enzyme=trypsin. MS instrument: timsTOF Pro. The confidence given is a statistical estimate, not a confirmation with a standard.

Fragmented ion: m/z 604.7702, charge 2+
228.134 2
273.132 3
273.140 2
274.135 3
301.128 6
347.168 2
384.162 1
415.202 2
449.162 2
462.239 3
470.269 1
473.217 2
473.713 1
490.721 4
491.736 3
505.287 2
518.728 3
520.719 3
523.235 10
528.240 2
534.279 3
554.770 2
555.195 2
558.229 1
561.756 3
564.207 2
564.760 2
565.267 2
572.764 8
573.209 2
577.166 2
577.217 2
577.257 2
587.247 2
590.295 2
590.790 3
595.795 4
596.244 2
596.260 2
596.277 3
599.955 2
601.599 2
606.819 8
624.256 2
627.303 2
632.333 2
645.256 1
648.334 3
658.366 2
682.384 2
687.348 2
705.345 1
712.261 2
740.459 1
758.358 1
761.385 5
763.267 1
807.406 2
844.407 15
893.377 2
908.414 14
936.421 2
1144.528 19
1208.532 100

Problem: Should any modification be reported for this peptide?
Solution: Yes. The peptide carries the following: oxidation on M3.

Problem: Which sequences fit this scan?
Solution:
1) YHM(ox)EEGSALR, 99%

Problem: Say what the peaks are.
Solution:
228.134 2 none
273.132 3 a2
273.140 2 none
274.135 3 none
301.128 6 b2
347.168 2 none
384.162 1 b3-CH4SO
415.202 2 none
449.162 2 none
462.239 3 none
470.269 1 none
473.217 2 none
473.713 1 none
490.721 4 none
491.736 3 none
505.287 2 none
518.728 3 none
520.719 3 none
523.235 10 y9^2
528.240 2 none
534.279 3 none
554.770 2 none
555.195 2 none
558.229 1 none
561.756 3 none
564.207 2 none
564.760 2 none
565.267 2 none
572.764 8 none
573.209 2 none
577.166 2 none
577.217 2 b4
577.257 2 none
587.247 2 none
590.295 2 none
590.790 3 none
595.795 4 none
596.244 2 none
596.260 2 parent-NH3^2
596.277 3 none
599.955 2 none
601.599 2 none
606.819 8 none
624.256 2 none
627.303 2 none
632.333 2 y6
645.256 1 none
648.334 3 none
658.366 2 none
682.384 2 none
687.348 2 none
705.345 1 none
712.261 2 none
740.459 1 none
758.358 1 none
761.385 5 y7
763.267 1 b6
807.406 2 none
844.407 15 y8-CH4SO
893.377 2 none
908.414 14 y8
936.421 2 none
1144.528 19 none
1208.532 100 parent

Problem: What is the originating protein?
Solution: Outer membrane autotransporter barrel domain protein (Amuc_1537, B2ULH1), residues 2793 to 2802.

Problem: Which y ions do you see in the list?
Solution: y6, y7, y8 and y9.

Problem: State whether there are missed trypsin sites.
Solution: Missed cleavages: none.

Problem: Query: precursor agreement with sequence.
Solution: -2.7 ppm, based on a calculated m/z of 604.7719.